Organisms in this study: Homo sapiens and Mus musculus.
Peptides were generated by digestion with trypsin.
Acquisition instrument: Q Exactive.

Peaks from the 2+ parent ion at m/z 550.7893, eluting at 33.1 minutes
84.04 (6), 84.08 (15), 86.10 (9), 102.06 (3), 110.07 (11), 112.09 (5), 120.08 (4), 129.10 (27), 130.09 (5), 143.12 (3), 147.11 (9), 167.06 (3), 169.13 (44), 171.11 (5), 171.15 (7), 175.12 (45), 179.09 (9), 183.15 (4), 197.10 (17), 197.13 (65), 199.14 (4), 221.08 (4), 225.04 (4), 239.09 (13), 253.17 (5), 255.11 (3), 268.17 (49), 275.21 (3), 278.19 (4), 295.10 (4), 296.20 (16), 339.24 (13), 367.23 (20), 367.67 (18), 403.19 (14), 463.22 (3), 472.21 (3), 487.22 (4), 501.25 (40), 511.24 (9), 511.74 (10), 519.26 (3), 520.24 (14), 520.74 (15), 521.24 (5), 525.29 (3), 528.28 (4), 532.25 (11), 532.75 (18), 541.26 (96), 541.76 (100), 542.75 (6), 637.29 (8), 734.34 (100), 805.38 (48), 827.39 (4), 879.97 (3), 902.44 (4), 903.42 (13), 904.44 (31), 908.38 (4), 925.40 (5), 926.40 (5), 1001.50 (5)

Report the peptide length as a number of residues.
Residues: 12.

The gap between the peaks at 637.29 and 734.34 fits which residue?
Here the gap is 97.05, a match for proline (P) with its residue mass of 97.05.

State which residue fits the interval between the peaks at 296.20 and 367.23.
A residue mass of 71.04, that of alanine (A), matches the observed gap of 71.03.

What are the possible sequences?
VPVAPSSSSGGR (confidence 99%)

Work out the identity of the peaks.
| m/z | ion |
|---|---|
| 112.09 | immonium R-NH3 |
| 143.12 | int. VA-CO |
| 169.13 | a2 |
| 171.11 | int. VA |
| 175.12 | y1 |
| 197.13 | b2 |
| 268.17 | int. PVA |
| 278.19 | b3-H2O |
| 296.20 | b3 |
| 339.24 | a4 |
| 367.23 | b4 |
| 367.67 | y8^2+ |
| 403.19 | y9^2+ |
| 463.22 | y5 |
| 501.25 | y11^2+ |
| 532.25 | y6-H2O |
| 637.29 | y7 |
| 734.34 | y8 |
| 805.38 | y9 |
| 904.44 | y10 |
| 1001.50 | y11 |